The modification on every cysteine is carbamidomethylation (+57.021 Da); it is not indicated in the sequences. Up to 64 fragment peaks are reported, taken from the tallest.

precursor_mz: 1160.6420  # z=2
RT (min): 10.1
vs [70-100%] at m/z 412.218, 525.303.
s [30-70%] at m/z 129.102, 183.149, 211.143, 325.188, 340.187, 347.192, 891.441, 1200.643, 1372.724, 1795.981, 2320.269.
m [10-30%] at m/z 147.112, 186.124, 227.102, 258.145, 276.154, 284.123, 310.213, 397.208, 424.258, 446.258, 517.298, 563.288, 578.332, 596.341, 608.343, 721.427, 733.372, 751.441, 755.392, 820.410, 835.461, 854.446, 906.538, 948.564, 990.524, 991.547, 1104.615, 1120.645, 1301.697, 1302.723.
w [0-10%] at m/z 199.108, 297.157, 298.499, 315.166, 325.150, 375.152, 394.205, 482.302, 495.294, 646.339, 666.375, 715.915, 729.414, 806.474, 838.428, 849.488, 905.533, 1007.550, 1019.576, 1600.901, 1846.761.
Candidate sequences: {"LPEGKPVQVATPIVASSEAVAEK": "99%"}
Explained intensity: 79%
Backbone bonds with an ion: 19 of 22
Fragment ions: [(147.112, "y1"), (276.154, "y2"), (347.192, "y3"), (446.258, "y4"), (517.298, "y5"), (646.339, "y6"), (733.372, "y7"), (820.410, "y8"), (891.441, "y9"), (990.524, "y10"), (1200.643, "y12"), (1301.697, "y13"), (1372.724, "y14"), (1795.981, "y18"), (211.143, "b2"), (340.187, "b3"), (397.208, "b4"), (525.303, "b5"), (721.427, "b7"), (849.488, "b8"), (948.564, "b9"), (1019.576, "b10"), (1120.645, "b11"), (129.102, "y1-H2O"), (258.145, "y2-H2O"), (183.149, "a2"), (2320.269, "p"), (186.124, "int(GK)"), (199.108, "int(TP)"), (227.102, "int(PE)"), (284.123, "int(PEG)"), (297.157, "int(EGK-H2O)"), (310.213, "int(PIV)"), (315.166, "int(EGK)"), (325.188, "int(PVQ)"), (375.152, "int(ASSE)"), (412.218, "int(PEGK)"), (424.258, "int(PVQV)"), (495.294, "int(PVQVA)"), (596.341, "int(PVQVAT)"), (608.343, "int(PEGKPV)")]

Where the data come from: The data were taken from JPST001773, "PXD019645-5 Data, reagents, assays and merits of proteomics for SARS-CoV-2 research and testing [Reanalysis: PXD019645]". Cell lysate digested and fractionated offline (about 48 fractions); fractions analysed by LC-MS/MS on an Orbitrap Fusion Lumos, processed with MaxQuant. Protease: trypsin. Tandem mass spectra were obtained on Orbitrap Fusion Lumos.